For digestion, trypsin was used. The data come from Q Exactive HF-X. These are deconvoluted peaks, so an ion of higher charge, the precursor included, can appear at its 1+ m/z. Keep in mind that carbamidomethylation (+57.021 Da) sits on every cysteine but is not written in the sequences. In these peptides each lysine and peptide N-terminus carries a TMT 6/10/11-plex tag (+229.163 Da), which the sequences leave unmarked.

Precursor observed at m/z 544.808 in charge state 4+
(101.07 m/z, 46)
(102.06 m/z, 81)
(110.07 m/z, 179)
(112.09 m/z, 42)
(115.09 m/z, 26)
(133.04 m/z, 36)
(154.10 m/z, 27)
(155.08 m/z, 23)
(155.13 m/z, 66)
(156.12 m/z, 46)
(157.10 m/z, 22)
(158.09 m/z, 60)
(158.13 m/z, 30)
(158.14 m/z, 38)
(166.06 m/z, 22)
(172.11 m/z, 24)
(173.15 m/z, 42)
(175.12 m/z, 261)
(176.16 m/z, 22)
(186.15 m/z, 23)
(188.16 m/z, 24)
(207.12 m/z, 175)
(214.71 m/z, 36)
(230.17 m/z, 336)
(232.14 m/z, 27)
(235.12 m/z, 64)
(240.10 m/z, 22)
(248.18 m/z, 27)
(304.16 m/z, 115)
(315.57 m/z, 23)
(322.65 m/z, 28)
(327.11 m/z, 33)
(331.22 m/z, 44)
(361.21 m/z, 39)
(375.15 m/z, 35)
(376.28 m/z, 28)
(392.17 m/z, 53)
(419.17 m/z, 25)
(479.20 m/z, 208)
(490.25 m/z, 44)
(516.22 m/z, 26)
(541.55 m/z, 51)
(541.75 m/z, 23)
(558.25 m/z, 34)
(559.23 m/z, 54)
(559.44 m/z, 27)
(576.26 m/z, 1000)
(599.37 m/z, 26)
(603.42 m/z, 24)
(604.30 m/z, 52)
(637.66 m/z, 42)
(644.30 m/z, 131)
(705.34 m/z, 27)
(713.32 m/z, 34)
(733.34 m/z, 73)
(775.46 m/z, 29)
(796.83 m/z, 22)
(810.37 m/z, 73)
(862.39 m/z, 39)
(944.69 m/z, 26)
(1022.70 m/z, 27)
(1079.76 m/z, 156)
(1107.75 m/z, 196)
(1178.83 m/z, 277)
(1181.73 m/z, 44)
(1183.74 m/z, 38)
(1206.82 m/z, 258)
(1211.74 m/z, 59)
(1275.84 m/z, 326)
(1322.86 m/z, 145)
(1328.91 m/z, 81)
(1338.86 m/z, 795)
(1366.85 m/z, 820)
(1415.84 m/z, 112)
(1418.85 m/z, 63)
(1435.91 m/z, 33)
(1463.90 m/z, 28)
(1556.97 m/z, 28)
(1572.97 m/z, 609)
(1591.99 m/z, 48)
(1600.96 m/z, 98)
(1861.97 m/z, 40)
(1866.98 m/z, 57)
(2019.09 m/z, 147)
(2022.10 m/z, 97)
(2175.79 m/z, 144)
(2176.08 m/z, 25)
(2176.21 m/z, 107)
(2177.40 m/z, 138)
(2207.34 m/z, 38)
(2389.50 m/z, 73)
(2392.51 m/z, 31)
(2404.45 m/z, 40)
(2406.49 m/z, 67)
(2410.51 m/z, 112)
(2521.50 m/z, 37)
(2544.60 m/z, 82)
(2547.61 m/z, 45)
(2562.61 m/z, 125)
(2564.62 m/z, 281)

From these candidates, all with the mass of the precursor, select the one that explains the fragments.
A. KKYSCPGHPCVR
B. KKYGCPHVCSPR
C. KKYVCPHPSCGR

C fits best.

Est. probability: 99%
Fragment assignments:
  110.07 Imm-H
  112.09 Imm-R-NH3
  133.04 Imm-C(cam)
  158.09 y1-NH3
  175.12 y1
  230.17 tag ion
  232.14 y2
  315.57 b2^3
  375.15 y3-NH3
  392.17 y3
  479.20 y4
  558.25 y5-H2O
  559.23 y5-NH3
  559.44 a1
  576.26 y5
  713.32 y6
  810.37 y7
  944.69 b2
  1079.76 a3
  1107.75 b3
  1178.83 a4
  1206.82 b4
  1338.86 a5
  1366.85 b5
  1435.91 a6
  1463.90 b6
  1572.97 a7
  1600.96 b7
  2176.21 parent